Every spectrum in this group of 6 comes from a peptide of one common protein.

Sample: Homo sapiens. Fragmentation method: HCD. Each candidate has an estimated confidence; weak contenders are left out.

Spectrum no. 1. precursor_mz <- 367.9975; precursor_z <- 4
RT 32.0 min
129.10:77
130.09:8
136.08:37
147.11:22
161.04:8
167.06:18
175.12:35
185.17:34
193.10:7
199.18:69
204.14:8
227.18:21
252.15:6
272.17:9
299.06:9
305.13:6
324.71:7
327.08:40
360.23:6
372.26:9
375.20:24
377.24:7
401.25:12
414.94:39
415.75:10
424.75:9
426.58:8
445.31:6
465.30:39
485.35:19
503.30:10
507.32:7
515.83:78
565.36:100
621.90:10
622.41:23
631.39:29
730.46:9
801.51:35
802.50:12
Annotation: y1 = 175.12; a2 = 199.18; b2 = 227.18; y4++ = 252.15; y3 = 375.20; y10+++ = 377.24; y7++ = 401.25; y11+++ = 414.94; y8++ = 465.30; y4 = 503.30; y9++ = 515.83; y10++ = 565.36; y11++ = 621.90; y5 = 631.39; y6 = 730.46
Match: LLLVTKAVKKAER
Probability correct: 0.99
Runners-up: n/a

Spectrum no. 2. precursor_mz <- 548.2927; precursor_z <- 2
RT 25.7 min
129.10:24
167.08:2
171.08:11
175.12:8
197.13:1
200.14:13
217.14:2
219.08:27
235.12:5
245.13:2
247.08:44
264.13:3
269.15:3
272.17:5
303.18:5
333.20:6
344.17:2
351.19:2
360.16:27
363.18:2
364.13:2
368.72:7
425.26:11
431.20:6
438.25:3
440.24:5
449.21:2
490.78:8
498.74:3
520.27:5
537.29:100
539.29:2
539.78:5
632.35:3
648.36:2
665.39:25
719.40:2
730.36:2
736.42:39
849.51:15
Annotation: y1 = 175.12; internal AK = 200.14; internal ML-CO = 217.14; a2 = 219.08; internal PH = 235.12; internal ML = 245.13; b2 = 247.08; y4++ = 269.15; y2 = 303.18; y5++ = 333.20; b3 = 360.16; internal PHQ = 363.18; y6++ = 368.72; y7++ = 425.26; b4 = 431.20; y3 = 440.24; y8++ = 490.78; y4-NH3 = 520.27; y4 = 537.29; precursor-H2O++ = 539.29; precursor-NH3++ = 539.78; y5-NH3 = 648.36; y5 = 665.39; y6-NH3 = 719.40; y6 = 736.42; y7 = 849.51
Match: DMLAKPHQR
Probability correct: 0.99
Runners-up: n/a

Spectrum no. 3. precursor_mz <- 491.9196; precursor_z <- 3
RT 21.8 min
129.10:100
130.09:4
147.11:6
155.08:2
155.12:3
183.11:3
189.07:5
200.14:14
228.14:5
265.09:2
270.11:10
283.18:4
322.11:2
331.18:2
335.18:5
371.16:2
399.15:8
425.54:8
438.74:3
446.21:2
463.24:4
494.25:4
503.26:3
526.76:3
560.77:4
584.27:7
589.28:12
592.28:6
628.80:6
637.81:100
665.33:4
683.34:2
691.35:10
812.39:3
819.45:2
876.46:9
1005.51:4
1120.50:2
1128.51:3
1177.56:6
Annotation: y1-H2O = 129.10; y1-NH3 = 130.09; y1 = 147.11; internal PG = 155.08; b2-NH3 = 183.11; internal GM = 189.07; b2 = 200.14; internal PGD = 270.11; internal KPG = 283.18; y3 = 335.18; internal PGDE = 399.15; y12+++ = 425.54; y8++ = 438.74; y4-NH3 = 446.21; y4 = 463.24; y9-H2O++ = 494.25; y9++ = 503.26; y10++ = 560.77; internal PGDEGK = 584.27; y11++ = 589.28; y5 = 592.28; y12-H2O++ = 628.80; y12++ = 637.81; y6 = 691.35; y7 = 819.45; y8 = 876.46; y9 = 1005.51; y11 = 1177.56
Match: AKPGDEGKVEQGMK
Probability correct: 0.99
Runners-up: n/a

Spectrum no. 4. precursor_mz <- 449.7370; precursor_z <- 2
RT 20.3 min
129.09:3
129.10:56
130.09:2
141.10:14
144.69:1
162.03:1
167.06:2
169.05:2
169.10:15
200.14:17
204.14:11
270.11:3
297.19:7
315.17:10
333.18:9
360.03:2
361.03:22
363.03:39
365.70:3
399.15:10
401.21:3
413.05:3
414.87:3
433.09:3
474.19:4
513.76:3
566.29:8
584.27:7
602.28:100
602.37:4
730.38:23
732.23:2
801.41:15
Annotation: y1-H2O = 129.10; y1-NH3 = 130.09; a2 = 141.10; b2 = 169.10; internal AK = 200.14; y2 = 204.14; internal PGD = 270.11; b3 = 297.19; y3-H2O = 315.17; y3 = 333.18; y7++ = 365.70; internal PGDE = 399.15; y8++ = 401.21; b6 = 566.29; y6-H2O = 584.27; y6 = 602.28; y7 = 730.38; y8 = 801.41
Match: PAKPGDEGK
Probability correct: 0.99
Runners-up: n/a

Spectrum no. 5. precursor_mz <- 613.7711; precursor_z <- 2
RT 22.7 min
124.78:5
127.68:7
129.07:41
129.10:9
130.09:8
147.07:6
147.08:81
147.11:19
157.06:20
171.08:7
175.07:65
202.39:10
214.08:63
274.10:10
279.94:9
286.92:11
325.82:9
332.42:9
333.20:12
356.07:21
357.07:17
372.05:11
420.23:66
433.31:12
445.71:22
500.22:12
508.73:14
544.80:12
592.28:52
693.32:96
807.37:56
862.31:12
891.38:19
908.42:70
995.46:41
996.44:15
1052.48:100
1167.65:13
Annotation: y1-H2O = 129.10; y1-NH3 = 130.09; a2 = 147.08; y1 = 147.11; b2-H2O = 157.06; b2 = 175.07; b3-H2O = 214.08; y2 = 333.20; y3 = 420.23; y8-H2O++ = 445.71; y5 = 592.28; y6 = 693.32; y7 = 807.37; y8-NH3 = 891.38; y8 = 908.42; y9 = 995.46; y10 = 1052.48
Match: SSGSTNTGDSWK
Probability correct: 0.99
Runners-up: n/a

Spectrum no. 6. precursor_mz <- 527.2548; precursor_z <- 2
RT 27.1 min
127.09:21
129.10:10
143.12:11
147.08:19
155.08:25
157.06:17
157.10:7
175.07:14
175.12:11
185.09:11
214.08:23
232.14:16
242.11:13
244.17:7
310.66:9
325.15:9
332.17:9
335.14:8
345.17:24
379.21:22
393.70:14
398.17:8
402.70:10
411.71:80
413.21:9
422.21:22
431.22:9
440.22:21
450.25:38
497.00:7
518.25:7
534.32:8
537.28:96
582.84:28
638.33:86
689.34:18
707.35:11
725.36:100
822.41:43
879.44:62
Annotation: internal GP-CO = 127.09; a2 = 147.08; internal GP = 155.08; b2-H2O = 157.06; internal PS-CO = 157.10; b2 = 175.07; y1 = 175.12; internal PS = 185.09; b3-H2O = 214.08; y2 = 232.14; internal SGP = 242.11; y6-H2O++ = 310.66; y3 = 379.21; b5-H2O = 398.17; y8-H2O++ = 402.70; y8++ = 411.71; y9-H2O++ = 431.22; y9++ = 440.22; y4 = 450.25; precursor-H2O++ = 518.25; y5 = 537.28; y6 = 638.33; y7-H2O = 707.35; y7 = 725.36; y8 = 822.41; y9 = 879.44
Match: SSGPSTSAFGR
Probability correct: 0.99
Runners-up: n/a

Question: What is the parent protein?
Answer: Pleckstrin homology domain-containing family G member 5 (PLEKHG5, O94827).

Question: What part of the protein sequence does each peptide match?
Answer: PAKPGDEGK (148-156), AKPGDEGKVEQGMK (149-162), SSGSTNTGDSWK (232-243), SSGPSTSAFGR (255-265), DMLAKPHQR (479-487), LLLVTKAVKKAER (611-623).

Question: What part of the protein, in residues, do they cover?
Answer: 6% of the protein: 60 of 1006 residues.